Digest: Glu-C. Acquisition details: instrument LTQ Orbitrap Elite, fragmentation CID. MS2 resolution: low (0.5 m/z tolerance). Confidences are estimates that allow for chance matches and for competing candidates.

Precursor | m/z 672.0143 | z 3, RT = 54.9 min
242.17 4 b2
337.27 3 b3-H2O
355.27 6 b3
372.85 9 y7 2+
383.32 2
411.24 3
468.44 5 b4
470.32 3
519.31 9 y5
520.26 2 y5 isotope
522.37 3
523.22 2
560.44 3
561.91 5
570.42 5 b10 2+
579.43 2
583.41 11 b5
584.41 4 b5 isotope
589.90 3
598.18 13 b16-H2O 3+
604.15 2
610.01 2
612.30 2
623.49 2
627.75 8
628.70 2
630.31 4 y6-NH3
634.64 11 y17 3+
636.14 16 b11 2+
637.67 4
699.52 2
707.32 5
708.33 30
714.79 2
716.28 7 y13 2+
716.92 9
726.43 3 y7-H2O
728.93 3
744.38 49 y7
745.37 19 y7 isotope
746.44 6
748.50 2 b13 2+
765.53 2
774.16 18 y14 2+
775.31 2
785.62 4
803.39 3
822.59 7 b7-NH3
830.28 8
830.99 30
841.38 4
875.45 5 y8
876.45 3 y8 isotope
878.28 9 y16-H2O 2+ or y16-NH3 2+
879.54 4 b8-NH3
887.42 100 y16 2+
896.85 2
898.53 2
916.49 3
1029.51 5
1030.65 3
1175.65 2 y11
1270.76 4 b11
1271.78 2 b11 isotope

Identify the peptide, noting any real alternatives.
LKILDQKGNEMPQGKEGE [99%]

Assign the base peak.
m/z 887.42 corresponds to y16 2+, i.e. the last 16 residues (ILDQKGNEMPQGKEGE), charge 2+.

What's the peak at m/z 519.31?
m/z 519.31 is due to y5, that is, the last 5 residues (GKEGE), charge 1+.